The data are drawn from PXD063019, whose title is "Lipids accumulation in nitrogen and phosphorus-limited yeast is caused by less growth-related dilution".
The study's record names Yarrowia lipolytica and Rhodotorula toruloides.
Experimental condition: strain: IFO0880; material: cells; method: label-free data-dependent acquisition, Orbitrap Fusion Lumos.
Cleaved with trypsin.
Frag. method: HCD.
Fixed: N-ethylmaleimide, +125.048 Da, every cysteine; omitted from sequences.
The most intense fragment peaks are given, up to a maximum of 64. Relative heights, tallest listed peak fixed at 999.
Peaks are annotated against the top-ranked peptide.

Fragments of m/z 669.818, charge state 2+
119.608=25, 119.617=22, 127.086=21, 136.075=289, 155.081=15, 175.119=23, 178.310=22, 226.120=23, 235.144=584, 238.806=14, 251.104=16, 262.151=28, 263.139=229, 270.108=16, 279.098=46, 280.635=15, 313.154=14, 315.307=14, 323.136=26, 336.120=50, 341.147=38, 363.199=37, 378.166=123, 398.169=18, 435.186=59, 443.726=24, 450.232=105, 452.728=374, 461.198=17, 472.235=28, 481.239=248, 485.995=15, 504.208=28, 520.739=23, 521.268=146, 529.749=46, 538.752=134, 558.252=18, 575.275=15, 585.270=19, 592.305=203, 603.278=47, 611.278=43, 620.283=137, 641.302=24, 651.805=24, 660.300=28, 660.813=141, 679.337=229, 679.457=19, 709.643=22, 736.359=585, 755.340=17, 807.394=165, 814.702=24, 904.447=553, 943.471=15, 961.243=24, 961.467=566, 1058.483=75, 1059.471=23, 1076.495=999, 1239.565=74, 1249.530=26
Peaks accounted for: 175.119: y1 +R, 262.151: y2 +S, 363.199: y3 +T, 450.232: y4 +S, 521.268: y5 +A, 592.305: y6 +A, 679.337: y7 +S, 736.359: y8 +G, 807.394: y9 +A, 904.447: y10 +P, 452.728: y10^2+, 961.467: y11 +G, 481.239: y11^2+, 1076.495: y12 +D, 538.752: y12^2+, 1239.565: y13 +Y, 620.283: y13^2+, 263.139: b2 +VY, 378.166: b3 +D, 435.186: b4 +G, 603.278: b6 +PA, 660.300: b7 +G, 575.275: y6-NH3, 443.726: y10-H2O^2+, 472.235: y11-H2O^2+, 1058.483: y12-H2O, 529.749: y12-H2O^2+, 611.278: y13-H2O^2+, 585.270: b6-H2O, 1059.471: b12-H2O, 235.144: a2, 660.813: p-H2O^2+, 127.086: internal-GP-CO, 155.081: internal-GP, 226.120: internal-GPA, 251.104: internal-YD-CO, 270.108: internal-DGP, 279.098: internal-YD, 336.120: internal-YDG, 341.147: internal-DGPA, 136.075: Y immonium
What it could be:
* VYDGPAGSAASTSR, probability 99%
Modified residues: none
Theoretical neutral mass: 1337.6212 Da
Share of listed intensity explained: 93%
Cleavages seen: 13 of 13
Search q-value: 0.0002
Taxon: Rhodotorula toruloides
Precursor neutral mass: 1337.621 Da
Residues the ladder does not order: none